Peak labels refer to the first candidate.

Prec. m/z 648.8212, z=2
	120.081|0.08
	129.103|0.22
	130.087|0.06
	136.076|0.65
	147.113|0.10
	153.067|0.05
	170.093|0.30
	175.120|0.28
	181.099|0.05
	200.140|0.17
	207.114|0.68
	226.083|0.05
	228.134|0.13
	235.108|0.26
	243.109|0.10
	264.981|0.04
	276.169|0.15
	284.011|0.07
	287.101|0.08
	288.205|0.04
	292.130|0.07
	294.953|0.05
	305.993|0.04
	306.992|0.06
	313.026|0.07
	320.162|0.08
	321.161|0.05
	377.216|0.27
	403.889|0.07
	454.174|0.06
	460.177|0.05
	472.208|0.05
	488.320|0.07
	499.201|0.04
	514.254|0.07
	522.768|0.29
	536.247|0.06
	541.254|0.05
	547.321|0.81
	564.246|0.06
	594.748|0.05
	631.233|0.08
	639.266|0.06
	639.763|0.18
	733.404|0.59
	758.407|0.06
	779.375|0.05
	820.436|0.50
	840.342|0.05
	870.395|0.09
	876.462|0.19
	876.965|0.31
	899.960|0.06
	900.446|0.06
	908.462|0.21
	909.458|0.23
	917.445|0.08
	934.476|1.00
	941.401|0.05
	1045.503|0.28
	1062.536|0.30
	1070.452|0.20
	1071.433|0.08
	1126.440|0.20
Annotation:
mz,ion
175.120,y1 +R
276.169,y2 +T
377.216,y3 +T
547.321,y5 +GL
733.404,y6 +W
820.436,y7 +S
934.476,y8 +N
1062.536,y9 +Q
235.108,b2 +AY
564.246,b5 +QNS
917.445,y8-NH3
1045.503,y9-NH3
522.768,y9-H2O 2+
207.114,a2
536.247,a5
243.109,int. QN
292.130,int. YQ
136.076,imm Y
Candidate peptides:
- AYQNSWGLTTR	99%
Modifications: none; Molecular formula: C57H85N17O18; Theoretical neutral mass: 1295.6258 Da; Cleavages seen: 8 of 10; Protein match: Bifunctional glutamate/proline--tRNA ligase (EPRS1, P07814); Residues: 1268-1278; Taxon: Homo sapiens

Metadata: The sample was sourced from Homo sapiens. Which fragmentation method? HCD.